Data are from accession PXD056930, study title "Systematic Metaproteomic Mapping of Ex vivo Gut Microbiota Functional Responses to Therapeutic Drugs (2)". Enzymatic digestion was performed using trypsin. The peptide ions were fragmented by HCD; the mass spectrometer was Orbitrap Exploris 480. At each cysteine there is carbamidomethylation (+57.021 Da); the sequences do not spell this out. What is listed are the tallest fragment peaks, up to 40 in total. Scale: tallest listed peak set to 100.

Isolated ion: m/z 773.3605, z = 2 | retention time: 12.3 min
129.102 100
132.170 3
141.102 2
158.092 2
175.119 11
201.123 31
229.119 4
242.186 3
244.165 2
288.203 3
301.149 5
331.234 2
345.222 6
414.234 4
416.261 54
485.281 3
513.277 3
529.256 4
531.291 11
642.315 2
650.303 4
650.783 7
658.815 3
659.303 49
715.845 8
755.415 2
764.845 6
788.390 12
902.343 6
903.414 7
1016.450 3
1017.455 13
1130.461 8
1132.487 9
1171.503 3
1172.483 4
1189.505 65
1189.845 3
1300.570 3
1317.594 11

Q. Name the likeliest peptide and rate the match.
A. DIKGDNDEQN(+0.98)AGIR [confident]

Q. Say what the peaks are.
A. 175.119 (y1); 288.203 (y2); 345.222 (y3); 416.261 (y4); 531.291 (y5); 788.390 (y7); 903.414 (y8); 1017.455 (y9); 1132.487 (y10); 1189.505 (y11); 1317.594 (y12); 659.303 (y12^2); 715.845 (y13^2); 229.119 (b2); 414.234 (b4); 529.256 (b5); 1130.461 (b10); 158.092 (y1-NH3); 642.315 (y6-NH3); 1171.503 (y11-H2O); 1172.483 (y11-NH3); 1300.570 (y12-NH3); 650.303 (y12-H2O^2); 650.783 (y12-NH3^2); 201.123 (a2); 764.845 (precursor-NH3^2); 242.186 (IK internal); 301.149 (KGD internal)